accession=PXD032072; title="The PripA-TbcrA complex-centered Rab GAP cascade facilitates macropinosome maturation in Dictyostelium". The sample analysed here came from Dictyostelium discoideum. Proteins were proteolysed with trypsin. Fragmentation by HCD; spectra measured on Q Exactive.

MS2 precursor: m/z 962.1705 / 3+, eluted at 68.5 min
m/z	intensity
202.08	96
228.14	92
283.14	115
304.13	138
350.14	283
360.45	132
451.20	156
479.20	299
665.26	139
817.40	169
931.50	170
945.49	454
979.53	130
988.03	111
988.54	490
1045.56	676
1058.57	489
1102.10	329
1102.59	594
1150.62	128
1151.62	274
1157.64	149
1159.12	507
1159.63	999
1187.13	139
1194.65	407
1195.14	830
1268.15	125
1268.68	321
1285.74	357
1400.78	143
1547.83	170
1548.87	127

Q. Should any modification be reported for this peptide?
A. No modifications to list.

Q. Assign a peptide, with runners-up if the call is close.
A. EGYFANIDINSLFDKVIKENVHYR
P(correct): 99%

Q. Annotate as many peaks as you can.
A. 1159.63 y19(2+) M+1, 1195.14 y20(2+) M+1, 1045.56 y17(2+), 1102.59 y18(2+) M+1, 1159.12 y19(2+), 1058.57 y8, 945.49 y7, 1194.65 y20(2+), 1285.74 y10, 1102.10 y18(2+), 479.20 b4-H2O, 350.14 b3, 931.50 y15(2+), 1547.83 y12, 817.40 y6, 1157.64 y9, 1400.78 y11, 665.26 b6-NH3, 979.53 y16-NH3(2+), 1150.62 y19-NH3(2+), 1268.15 y21(2+), 988.03 y16(2+), 202.08 int NS, 228.14 int NI

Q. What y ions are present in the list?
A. y6, y7, y8, y9, y10, y11, y12, y15, y16, y17, y18, y19, y20 and y21.

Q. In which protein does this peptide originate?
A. PH domain-containing protein DDB_G0275795 (DDB_G0275795, Q1ZXL0), residues 772 to 795.

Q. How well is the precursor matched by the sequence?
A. Since the calculated m/z is 962.1591, the error works out to +11.8 ppm.